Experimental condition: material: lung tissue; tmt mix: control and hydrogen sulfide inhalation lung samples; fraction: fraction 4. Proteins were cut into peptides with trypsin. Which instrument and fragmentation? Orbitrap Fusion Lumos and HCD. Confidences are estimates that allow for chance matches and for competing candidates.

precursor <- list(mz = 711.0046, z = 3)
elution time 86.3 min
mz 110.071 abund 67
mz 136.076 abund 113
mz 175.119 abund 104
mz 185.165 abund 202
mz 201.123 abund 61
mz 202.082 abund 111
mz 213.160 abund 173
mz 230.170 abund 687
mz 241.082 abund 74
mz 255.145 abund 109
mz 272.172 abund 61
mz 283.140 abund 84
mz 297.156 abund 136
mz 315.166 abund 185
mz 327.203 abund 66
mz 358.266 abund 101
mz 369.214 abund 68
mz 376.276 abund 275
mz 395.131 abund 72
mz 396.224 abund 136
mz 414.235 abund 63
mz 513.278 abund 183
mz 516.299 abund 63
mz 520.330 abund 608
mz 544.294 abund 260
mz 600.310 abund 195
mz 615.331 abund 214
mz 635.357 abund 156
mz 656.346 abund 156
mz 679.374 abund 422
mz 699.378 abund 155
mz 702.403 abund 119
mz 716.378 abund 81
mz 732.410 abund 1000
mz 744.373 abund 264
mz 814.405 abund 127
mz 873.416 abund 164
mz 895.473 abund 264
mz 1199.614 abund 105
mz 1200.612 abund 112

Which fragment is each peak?
* 175.12 = y(1)
* 230.17 = whole tag
* 255.15 = y(2)-NH3
* 272.17 = y(2)
* 513.28 = y(5)
* 516.30 = a(4)
* 544.29 = b(4)
* 600.31 = y(6)
* 615.33 = b(5)
* 699.38 = y(7)
* 716.38 = a(6)
* 744.37 = b(6)
* 814.41 = y(8)
* 873.42 = b(7)

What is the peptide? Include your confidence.
[TMT6plex]-AGGEAEEESDLDVSPGSPR
Estimated confidence: 99%
Could also be: nothing close

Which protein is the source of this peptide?
Hsp90 co-chaperone Cdc37-like 1 (CDC37L1, A0A8D1W4L0), residues 16 to 34.

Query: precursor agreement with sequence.
Against the calculated m/z of 711.0045, the error is +0.2 ppm.

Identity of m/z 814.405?
Identity of m/z 814.405: y(8) - the last 8 residues (DVSPGSPR), charge 1+.

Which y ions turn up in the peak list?
y1, y2, y5, y6, y7 and y8.